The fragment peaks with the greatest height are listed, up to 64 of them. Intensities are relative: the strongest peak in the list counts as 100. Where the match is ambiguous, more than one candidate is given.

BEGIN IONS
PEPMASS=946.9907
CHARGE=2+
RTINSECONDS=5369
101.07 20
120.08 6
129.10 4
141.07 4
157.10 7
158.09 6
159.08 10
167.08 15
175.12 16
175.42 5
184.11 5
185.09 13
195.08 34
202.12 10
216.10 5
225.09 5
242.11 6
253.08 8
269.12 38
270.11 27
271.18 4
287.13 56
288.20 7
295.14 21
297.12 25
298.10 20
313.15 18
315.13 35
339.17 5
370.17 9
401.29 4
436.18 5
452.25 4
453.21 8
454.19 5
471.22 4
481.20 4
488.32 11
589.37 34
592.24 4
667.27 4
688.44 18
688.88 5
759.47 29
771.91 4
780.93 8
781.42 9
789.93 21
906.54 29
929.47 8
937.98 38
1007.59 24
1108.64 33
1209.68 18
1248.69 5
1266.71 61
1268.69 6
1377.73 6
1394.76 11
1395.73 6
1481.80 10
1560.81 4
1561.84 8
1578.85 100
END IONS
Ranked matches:
  QE[+57.0215]PSQGTTTFAVTSILR (likely)
Measured neutral mass: 1891.967 Da
Interpreted peaks: a1 101.07 | immonium F 120.08 | int(GT-H2O) 141.07 | int(PS-CO) 157.10 | y1-NH3 158.09 | int(GT) 159.08 | int(PS-H2O) 167.08 | y1 175.12 | int(PS) 185.09 | int(SQ) 216.10 | y2-NH3 271.18 | a2 287.13 | y2 288.20 | int(PSQ-H2O) 295.14 | b2-H2O 297.12 | b2-NH3 298.10 | int(PSQ) 313.15 | b2 315.13 | int(PSQG) 370.17 | y3 401.29 | int(PSQGT) 471.22 | b4-H2O 481.20 | y4 488.32 | y5 589.37 | b6-NH3 667.27 | y6 688.44 | y13-H2O++ 688.88 | y7 759.47 | y15-H2O++ 780.93 | y15-NH3++ 781.42 | y15++ 789.93 | y8 906.54 | prec-H2O++ 937.98 | y9 1007.59 | y10 1108.64 | y11 1209.68 | y12-H2O 1248.69 | y12 1266.71 | y13-NH3 1377.73 | y13 1394.76 | y14 1481.80 | y15 1578.85

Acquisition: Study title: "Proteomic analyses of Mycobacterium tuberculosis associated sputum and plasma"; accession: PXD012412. Species in the dataset: Mycobacterium tuberculosis and Homo sapiens. Proteomic survey of sputum and blood plasma from people with active tuberculosis, latent tuberculosis and healthy individuals, aiming to find biomarkers that distinguish infection outcomes. Proteins digested by filter-aided sample preparation (FASP) with trypsin; shotgun LC-MS/MS on an Ultimate 3000 nano-LC coupled to a Q Exactive mass spectrometer, data-dependent acquisition. Sample conditions: extract: FASP tryptic digest. Proteins were digested with trypsin. The fragmentation method was HCD, and the measurements were made on Q Exactive.